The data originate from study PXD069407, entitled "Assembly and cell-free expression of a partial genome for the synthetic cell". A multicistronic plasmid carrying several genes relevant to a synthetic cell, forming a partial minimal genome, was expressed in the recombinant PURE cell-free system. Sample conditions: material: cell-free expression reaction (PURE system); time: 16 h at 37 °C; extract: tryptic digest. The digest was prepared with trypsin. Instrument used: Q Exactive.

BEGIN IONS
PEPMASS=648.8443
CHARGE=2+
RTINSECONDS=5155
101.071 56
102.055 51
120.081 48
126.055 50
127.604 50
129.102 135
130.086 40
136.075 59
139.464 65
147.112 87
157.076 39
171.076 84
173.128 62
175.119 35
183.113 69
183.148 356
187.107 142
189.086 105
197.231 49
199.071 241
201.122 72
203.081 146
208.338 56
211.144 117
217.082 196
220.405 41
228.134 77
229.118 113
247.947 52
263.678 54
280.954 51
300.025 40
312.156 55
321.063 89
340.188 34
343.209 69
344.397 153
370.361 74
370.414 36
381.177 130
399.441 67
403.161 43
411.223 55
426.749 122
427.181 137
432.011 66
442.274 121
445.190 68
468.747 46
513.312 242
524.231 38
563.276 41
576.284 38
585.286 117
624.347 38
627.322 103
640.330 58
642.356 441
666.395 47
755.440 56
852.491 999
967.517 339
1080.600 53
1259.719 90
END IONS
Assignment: ESIDPIEAVRPA
Assignment confidence: 0.99
Not ruled out: none close
Mods: none
Error: +1.5 ppm
Matched intensity: 65%
Backbone bonds with an ion: 9 of 11
Observed mass: 1295.674 Da
Order not shown by the fragments: E1-S2, P11-A12
Assignments: y2 at 187.107; y3 at 343.209; y4 at 442.274; y5 at 513.312; y6 at 642.356; y7 at 755.440; y8 at 852.491; y8 2+ at 426.749; y9 at 967.517; y10 at 1080.600; b2 at 217.082; b4 at 445.190; y6-H2O at 624.347; b2-H2O at 199.071; b3-H2O at 312.156; b4-H2O at 427.181; b5-H2O at 524.231; a1 at 102.055; a2 at 189.086; p-NH3 2+ at 640.330; int SI-CO at 173.128; int SI-H2O at 183.113; int PI-CO at 183.148; int SI at 201.122; int PI at 211.144; int ID at 229.118; int PIE at 340.188; int PIEA at 411.223; int PIEAVR at 666.395